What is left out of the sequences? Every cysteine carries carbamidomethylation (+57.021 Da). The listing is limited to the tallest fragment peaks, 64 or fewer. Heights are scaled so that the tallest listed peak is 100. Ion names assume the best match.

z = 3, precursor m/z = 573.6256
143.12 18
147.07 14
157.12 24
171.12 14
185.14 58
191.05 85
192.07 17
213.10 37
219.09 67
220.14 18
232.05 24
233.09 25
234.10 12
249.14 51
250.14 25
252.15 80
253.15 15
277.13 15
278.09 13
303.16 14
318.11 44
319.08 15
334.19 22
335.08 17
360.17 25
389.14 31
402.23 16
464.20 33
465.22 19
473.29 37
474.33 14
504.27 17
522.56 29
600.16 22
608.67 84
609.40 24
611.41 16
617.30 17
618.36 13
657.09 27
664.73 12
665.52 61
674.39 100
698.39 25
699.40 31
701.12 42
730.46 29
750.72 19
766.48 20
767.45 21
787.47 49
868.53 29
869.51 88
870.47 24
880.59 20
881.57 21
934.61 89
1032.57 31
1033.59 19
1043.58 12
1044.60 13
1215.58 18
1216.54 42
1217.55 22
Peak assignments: no assignments
Assignment: no peptide assigned

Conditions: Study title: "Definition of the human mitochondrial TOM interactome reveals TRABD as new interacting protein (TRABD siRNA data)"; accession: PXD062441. The material is from Homo sapiens. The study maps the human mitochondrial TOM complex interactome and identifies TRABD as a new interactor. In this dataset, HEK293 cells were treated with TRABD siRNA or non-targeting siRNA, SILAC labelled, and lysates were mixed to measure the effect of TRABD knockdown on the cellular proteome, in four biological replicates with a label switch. The sample: strain: HEK293 Flp-In T-REx; material: whole cell lysate; medium: SILAC DMEM high glucose with 10% dialyzed FBS; time: 72 h after siRNA transfection; silac mix: TRABD siRNA versus non-targeting siRNA. Proteolytic enzyme: trypsin. Instrument and fragmentation method: Orbitrap Ascend, HCD. The fragment scans are low resolution (about ±0.5 m/z).